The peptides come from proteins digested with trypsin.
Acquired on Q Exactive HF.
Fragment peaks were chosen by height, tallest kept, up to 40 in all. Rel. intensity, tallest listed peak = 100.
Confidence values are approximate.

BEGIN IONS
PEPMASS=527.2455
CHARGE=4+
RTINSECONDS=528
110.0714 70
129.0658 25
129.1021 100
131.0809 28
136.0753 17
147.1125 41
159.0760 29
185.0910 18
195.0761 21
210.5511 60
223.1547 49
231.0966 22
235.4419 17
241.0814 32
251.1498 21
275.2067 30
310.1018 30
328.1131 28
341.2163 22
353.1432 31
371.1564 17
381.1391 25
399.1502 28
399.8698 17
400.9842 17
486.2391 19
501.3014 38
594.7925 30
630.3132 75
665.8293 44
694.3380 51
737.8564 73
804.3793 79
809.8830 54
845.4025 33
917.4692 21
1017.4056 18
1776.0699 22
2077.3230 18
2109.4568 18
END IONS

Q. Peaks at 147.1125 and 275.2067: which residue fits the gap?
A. With a residue mass of 128.0950, lysine (K) matches the gap of 128.0942.

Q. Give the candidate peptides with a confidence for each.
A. {"EESAAGSSGAAGREDETPEKK": "confident, 99%"}

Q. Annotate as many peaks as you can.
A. 147.1125 = y1 | 275.2067 = y2 | 501.3014 = y4 | 594.7925 = y10++ | 630.3132 = y11++ | 665.8293 = y12++ | 694.3380 = y13++ | 737.8564 = y14++ | 809.8830 = y16++ | 845.4025 = y17++ | 129.1021 = y1-H2O | 241.0814 = b2-H2O | 328.1131 = b3-H2O | 399.1502 = b4-H2O | 231.0966 = a2 | 129.0658 = internal AG | 131.0809 = internal SA-CO | 159.0760 = internal SA

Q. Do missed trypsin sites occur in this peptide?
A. 2, after R13 and K20.